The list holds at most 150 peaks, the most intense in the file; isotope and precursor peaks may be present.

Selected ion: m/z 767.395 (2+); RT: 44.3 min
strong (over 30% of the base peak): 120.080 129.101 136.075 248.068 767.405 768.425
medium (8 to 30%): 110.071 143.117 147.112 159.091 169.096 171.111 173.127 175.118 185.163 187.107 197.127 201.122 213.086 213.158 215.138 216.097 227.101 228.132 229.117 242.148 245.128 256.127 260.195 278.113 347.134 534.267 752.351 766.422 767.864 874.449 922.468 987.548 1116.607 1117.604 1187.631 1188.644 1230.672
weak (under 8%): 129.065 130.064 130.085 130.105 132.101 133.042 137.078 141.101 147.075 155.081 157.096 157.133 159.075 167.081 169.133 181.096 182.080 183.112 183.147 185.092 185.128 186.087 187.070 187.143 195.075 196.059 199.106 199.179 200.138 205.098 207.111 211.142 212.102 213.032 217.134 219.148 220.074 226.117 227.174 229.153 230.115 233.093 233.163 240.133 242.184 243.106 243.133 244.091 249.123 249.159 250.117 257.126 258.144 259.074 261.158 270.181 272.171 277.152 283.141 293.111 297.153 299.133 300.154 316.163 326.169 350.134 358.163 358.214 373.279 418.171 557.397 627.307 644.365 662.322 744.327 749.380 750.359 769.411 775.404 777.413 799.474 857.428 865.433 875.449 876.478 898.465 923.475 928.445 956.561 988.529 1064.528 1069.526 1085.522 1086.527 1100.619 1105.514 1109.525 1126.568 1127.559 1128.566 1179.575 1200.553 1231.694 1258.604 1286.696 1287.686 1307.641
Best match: SC[Carbamidomethyl]VAC[Carbamidomethyl]GNDIALIKL
Confidence: more likely than not, 80%
Close rivals: anything else [less likely, 20%]
Measured neutral mass: 1532.775 Da
Explained peaks: 132.10 y1, 133.04 imm C(cam), 220.07 a2, 242.18 y2-18, 248.07 b2, 260.20 y2, 347.13 b3, 373.28 y3, 418.17 b4, 557.40 y5, 956.56 y9, 1116.61 y10, 1117.60 y10 iso1, 1187.63 y11, 1188.64 y11 iso1, 1286.70 y12

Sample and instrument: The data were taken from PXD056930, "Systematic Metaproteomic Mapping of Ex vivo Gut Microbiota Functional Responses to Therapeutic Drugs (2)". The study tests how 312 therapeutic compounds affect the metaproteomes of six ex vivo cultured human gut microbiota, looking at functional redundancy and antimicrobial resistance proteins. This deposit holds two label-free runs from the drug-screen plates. Conditions of this sample: organism: human gut metagenome; material: feces (ex vivo cultured gut microbiota). The proteins had been digested by trypsin. MS instrument: Orbitrap Exploris 480 | fragmentation: HCD.